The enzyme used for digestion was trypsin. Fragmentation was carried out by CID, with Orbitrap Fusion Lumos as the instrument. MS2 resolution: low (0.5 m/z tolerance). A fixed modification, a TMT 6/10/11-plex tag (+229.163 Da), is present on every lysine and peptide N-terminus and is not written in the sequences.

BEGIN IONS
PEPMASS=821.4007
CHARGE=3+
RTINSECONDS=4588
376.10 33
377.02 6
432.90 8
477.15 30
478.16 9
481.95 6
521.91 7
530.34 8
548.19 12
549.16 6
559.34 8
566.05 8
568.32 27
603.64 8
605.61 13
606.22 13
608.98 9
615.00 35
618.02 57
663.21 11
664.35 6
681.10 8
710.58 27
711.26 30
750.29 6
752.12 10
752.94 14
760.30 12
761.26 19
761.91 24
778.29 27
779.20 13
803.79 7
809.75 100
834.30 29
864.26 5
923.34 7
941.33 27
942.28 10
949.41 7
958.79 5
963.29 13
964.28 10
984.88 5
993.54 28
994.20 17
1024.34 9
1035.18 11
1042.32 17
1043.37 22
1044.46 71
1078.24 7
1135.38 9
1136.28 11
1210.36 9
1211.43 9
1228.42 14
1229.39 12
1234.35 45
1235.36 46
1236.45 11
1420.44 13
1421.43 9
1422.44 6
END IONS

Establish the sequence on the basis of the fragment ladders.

Precursor record: m/z 821.4007 | charge 3+ | neutral mass 2461.180 Da.

Reading from the C-terminal end, the y series starts at water plus a proton (19.018):
y1 376.10: +357.08 = K(+229.16)
y2 477.15: +101.05 = T
y3 548.19: +71.04 = A
y4 663.21: +115.02 = D
y5 778.29: +115.08 = D
y6 941.33: +163.04 = Y
y7 1042.32: +100.99 = T
y8 1228.42: +186.10 = W
Mass difference, last y ion to MH+: 1233.77 = an open gap

b ladder, read from the N-terminal end, beginning with a proton (1.007):
b(n) 864.26: +863.25 = an open gap
b(n) 963.29: +99.03 = V
b(n) 1078.24: +114.95 = D
b(n) 1135.38: +57.14 = G
b(n) 1234.35: +98.97 = V
b(n) 1420.44: +186.09 = W

Partial sequence: [gap 863.25]VDGVWTYDDATK.

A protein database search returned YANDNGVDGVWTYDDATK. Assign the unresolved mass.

863.25 = (+229.16)-YANDNG (calculated 863.398)
The peptide's calculated mass is 2461.180 Da.

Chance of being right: 0.99
Fragment assignments:
- b17++, 1044.46
- b10++, 618.02
- b10, 1234.35
- y8++, 615.00
- y1, 376.10
- y2, 477.15
- b11++, 711.26
- b16++, 993.54
- b9++, 568.32
- y6, 941.33
- y5, 778.29
- b12++ or y5-NH3, 761.26
- y7, 1042.32
- y8, 1228.42
- b7, 963.29
- b11, 1420.44
- y5 13C, 779.20
- y5-H2O, 760.30
- y8 13C, 1229.39
- y3, 548.19
- y4, 663.21
- y6 13C, 942.28
- b11 13C, 1421.43
- b9, 1135.38
- y7-H2O, 1024.34
- y8-NH3, 1211.43
- y8-H2O, 1210.36
- y2 13C, 478.16
- b9-H2O++, 559.34
- b8, 1078.24
- y6-H2O, 923.34
- y1 13C, 377.02
- y11++, 750.29
- y3 13C, 549.16
- b6, 864.26